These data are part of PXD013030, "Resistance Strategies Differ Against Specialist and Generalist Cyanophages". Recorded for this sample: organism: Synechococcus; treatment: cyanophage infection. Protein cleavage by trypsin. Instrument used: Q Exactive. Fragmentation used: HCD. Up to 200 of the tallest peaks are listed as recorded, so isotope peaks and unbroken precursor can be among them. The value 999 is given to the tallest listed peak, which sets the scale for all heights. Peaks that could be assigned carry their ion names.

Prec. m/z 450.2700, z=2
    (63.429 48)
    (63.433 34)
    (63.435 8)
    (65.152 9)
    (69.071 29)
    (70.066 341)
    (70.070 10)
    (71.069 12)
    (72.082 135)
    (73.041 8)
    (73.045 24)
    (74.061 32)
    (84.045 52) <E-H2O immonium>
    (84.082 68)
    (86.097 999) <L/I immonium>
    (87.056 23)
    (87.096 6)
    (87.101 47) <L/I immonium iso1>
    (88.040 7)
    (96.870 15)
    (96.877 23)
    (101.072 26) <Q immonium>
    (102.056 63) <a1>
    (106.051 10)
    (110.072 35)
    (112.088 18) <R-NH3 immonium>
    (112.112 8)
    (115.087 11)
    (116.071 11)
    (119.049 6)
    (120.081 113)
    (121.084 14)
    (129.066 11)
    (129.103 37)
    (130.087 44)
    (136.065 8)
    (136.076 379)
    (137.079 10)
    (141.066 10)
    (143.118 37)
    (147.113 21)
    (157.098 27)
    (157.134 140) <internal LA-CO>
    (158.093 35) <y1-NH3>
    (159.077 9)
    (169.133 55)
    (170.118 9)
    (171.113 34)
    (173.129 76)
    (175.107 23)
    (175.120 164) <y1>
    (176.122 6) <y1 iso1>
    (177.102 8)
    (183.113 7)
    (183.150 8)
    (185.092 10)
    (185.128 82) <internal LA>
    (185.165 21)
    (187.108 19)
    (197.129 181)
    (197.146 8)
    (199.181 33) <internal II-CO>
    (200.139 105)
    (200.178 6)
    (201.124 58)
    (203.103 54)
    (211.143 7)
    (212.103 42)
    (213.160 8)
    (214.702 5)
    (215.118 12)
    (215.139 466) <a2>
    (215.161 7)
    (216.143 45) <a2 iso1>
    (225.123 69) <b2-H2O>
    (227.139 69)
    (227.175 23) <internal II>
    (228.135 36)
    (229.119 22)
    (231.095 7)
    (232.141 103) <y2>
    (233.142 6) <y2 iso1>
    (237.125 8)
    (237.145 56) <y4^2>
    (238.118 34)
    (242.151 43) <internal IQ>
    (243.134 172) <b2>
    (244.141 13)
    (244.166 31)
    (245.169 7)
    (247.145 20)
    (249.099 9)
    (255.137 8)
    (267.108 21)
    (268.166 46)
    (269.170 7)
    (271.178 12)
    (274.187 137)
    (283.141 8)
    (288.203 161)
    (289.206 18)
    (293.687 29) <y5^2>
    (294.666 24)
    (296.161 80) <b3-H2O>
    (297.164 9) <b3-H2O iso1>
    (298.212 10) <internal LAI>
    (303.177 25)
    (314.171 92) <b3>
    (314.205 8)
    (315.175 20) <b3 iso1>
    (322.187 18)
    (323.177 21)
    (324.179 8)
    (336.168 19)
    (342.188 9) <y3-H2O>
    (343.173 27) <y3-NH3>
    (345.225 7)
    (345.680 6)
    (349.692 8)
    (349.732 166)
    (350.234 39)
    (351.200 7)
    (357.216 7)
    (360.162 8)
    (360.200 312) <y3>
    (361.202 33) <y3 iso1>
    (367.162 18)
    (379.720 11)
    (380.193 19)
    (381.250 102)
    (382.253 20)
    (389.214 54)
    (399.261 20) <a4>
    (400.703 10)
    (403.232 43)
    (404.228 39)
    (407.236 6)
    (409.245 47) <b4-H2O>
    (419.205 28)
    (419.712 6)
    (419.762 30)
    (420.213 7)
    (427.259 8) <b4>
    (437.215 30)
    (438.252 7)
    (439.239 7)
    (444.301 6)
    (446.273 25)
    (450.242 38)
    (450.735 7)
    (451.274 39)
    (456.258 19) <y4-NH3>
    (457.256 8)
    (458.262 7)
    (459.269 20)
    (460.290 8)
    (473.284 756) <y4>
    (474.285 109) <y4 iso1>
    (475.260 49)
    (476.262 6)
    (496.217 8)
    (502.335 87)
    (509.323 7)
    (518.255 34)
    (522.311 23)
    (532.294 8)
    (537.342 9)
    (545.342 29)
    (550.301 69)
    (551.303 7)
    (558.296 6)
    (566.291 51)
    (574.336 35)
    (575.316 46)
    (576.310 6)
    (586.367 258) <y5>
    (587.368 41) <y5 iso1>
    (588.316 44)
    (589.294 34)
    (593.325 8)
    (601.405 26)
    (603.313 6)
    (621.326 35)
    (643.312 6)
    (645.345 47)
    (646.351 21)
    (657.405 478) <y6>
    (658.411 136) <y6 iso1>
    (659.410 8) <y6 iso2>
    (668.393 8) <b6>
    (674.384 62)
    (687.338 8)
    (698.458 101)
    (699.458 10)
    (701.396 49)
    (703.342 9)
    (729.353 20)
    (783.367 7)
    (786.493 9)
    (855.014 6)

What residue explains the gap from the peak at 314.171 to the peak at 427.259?
For a gap of 113.088, the match is leucine or isoleucine (L/I), with residue mass 113.084.

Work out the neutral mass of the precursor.
Take the m/z, subtract 1.00728, multiply what remains by 2, and you get 898.525 Da.

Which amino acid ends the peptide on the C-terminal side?
Arginine, written R.

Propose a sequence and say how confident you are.
- ELAIIQGR (firm)
Probable co-eluting peptide: EHLGLPNAEDVR [z=3] - 267.11 -> b2, 274.19 -> y2, 380.19 -> b3, 389.21 -> y3, 437.22 -> b4, 518.26 -> y4, 550.30 -> b5, 589.29 -> y5, 703.34 -> y6